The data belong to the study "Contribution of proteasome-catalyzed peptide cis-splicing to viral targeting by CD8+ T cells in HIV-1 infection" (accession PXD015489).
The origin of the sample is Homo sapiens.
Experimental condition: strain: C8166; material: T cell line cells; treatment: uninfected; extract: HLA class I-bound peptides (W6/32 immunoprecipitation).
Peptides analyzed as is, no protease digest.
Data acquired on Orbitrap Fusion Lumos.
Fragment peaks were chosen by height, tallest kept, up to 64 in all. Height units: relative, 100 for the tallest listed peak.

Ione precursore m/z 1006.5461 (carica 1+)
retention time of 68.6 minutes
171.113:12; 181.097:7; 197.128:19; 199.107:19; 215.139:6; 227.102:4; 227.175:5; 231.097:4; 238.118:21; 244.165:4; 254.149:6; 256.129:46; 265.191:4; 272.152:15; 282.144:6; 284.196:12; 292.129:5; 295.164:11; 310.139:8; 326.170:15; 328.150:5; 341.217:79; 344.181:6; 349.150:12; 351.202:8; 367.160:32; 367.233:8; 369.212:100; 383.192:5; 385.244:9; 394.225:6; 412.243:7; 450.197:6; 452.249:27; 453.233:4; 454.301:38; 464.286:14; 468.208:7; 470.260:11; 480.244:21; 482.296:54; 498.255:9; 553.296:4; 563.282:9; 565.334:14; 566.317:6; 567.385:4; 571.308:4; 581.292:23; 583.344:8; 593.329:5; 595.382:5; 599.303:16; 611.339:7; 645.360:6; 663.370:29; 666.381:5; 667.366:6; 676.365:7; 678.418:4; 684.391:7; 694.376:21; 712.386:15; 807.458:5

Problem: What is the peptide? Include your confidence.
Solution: LTEPTGLLY - 95%

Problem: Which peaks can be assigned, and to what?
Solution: 663.370 (y6); 581.292 (b6-H2O); 694.376 (b7-H2O); 599.303 (b6); 712.386 (b7); 295.164 (y2); 684.391 (a7); 566.317 (y5); 215.139 (b2); 645.360 (y6-H2O); 344.181 (b3); 807.458 (b8-H2O); 571.308 (a6)

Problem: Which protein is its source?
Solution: Semaphorin-4C (SEMA4C, Q9C0C4), residues 58 to 66.

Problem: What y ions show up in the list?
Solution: y2, y5 and y6.

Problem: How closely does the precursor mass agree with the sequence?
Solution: Theoretical m/z 1006.5455; mass error +0.6 ppm.